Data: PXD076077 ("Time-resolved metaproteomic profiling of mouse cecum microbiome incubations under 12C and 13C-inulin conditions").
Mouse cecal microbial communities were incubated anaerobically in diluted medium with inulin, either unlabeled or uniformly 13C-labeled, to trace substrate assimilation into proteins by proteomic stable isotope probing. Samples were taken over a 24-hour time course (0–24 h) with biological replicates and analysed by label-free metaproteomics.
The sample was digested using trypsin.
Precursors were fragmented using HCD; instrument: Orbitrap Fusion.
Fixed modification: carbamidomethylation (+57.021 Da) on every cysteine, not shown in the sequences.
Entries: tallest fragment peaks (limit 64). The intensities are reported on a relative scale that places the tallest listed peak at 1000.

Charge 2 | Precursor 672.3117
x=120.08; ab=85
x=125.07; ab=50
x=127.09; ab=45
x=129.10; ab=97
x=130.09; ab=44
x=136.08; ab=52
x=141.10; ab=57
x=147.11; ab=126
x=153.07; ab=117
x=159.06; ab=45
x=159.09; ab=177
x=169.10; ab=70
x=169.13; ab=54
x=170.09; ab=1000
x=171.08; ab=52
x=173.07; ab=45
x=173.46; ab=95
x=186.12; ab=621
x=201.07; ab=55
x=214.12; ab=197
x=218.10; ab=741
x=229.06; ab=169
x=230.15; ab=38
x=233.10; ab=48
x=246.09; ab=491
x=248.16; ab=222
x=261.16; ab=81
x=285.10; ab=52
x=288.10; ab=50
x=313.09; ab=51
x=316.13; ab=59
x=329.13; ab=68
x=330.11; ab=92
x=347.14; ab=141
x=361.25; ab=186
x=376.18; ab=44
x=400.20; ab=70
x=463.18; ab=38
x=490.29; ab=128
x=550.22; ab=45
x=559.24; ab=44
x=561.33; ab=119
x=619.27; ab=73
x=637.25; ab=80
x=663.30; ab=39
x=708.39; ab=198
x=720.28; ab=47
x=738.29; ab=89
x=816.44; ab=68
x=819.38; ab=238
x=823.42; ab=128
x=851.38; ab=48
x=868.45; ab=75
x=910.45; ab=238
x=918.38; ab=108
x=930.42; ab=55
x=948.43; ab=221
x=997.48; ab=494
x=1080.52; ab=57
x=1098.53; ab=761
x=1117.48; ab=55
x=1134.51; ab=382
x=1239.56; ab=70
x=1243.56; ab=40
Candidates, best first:
1) NMTSSDFAEITK (high)
Formula: C56H90N14O22S | Matched intensity: 49% | Bonds covered: 10 of 11 | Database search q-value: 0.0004 | Residues the ladder does not order: N1-M2
Peaks accounted for: 147.11: y1 | 248.16: y2 | 361.25: y3 | 490.29: y4 | 561.33: y5 | 708.39: y6 | 823.42: y7 | 910.45: y8 | 997.48: y9 | 1098.53: y10 | 246.09: b2 | 347.14: b3 | 129.10: y1-H2O | 130.09: y1-NH3 | 230.15: y2-H2O | 1080.52: y10-H2O | 229.06: b2-NH3 | 329.13: b3-H2O | 330.11: b3-NH3 | 218.10: a2 | 663.30: p-H2O^2 | 233.10: MT internal | 463.18: DFAE internal | 120.08: immonium F